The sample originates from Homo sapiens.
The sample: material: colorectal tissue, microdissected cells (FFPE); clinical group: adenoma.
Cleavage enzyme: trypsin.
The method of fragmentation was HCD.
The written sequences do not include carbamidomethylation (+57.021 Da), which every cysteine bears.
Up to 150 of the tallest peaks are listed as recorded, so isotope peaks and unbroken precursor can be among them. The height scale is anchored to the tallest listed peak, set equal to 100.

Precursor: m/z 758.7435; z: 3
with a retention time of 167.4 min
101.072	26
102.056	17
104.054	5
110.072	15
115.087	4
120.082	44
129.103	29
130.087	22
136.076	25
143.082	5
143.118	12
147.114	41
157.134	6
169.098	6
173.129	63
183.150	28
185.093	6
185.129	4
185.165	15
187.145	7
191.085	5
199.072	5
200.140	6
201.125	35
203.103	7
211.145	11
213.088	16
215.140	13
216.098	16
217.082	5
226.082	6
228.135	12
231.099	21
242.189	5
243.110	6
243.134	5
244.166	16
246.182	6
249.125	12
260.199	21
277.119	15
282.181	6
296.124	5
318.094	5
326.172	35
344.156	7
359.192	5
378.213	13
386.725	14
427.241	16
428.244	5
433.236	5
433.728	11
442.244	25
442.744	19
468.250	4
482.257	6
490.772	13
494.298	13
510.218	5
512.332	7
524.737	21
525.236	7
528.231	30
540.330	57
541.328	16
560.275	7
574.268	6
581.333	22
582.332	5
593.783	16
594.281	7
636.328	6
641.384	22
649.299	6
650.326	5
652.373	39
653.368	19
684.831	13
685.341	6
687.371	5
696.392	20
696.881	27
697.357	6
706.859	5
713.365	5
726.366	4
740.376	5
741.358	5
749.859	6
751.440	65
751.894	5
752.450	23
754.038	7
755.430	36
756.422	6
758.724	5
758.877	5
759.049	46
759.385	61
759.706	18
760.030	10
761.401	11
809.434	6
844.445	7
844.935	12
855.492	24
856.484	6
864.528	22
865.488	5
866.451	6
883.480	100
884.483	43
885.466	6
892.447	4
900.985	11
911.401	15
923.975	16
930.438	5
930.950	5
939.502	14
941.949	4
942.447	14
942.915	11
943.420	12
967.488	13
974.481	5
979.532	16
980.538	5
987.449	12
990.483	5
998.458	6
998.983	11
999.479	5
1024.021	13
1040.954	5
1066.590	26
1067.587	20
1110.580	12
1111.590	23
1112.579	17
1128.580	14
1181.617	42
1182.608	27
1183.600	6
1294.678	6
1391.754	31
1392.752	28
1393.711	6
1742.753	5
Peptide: GRNVITNQPLDSDIVASSFLK - confident, 99%
Error: +3.1 ppm
Bonds covered: 15 of 20
Neutral mass: 2273.209 Da
Order taken from the database: G1-V4, S12-D13, S18-F19
Assigned peaks:
| m/z | ion |
|---|---|
| 101.072 | imm Q |
| 120.082 | imm F |
| 129.103 | y1-H2O |
| 130.087 | y1-NH3 |
| 147.114 | y1 |
| 183.150 | int. PL-CO |
| 187.145 | int. IT-CO |
| 211.145 | int. PL |
| 215.140 | int. IT |
| 216.098 | int. TN |
| 242.189 | y2-H2O |
| 243.110 | int. NQ |
| 260.199 | y2 |
| 318.094 | int. DSD |
| 326.172 | int. PLD |
| 344.156 | int. TNQ |
| 378.213 | b7 2+ |
| 427.241 | b4 |
| 428.244 | b4 13C |
| 433.236 | b8-H2O 2+ |
| 433.728 | b8-NH3 2+ |
| 442.244 | b8 2+ |
| 442.744 | b8 2+ 13C |
| 482.257 | b9-NH3 2+ |
| 490.772 | b9 2+ |
| 494.298 | y4 |
| 512.332 | a5 |
| 528.231 | int. PLDSD |
| 540.330 | b5 |
| 541.328 | b5 13C |
| 581.333 | y5 |
| 582.332 | y5 13C |
| 641.384 | b6 |
| 652.373 | y6 |
| 687.371 | y13-H2O 2+ |
| 751.440 | y7 |
| 751.894 | y14-NH3 2+ |
| 752.450 | y7 13C |
| 755.430 | b7 |
| 864.528 | y8 |
| 866.451 | b8-NH3 |
| 883.480 | b8 |
| 884.483 | b8 13C |
| 1066.590 | y10 |
| 1067.587 | y10 13C |
| 1181.617 | y11 |
| 1391.754 | y13 |
| 1392.752 | y13 13C |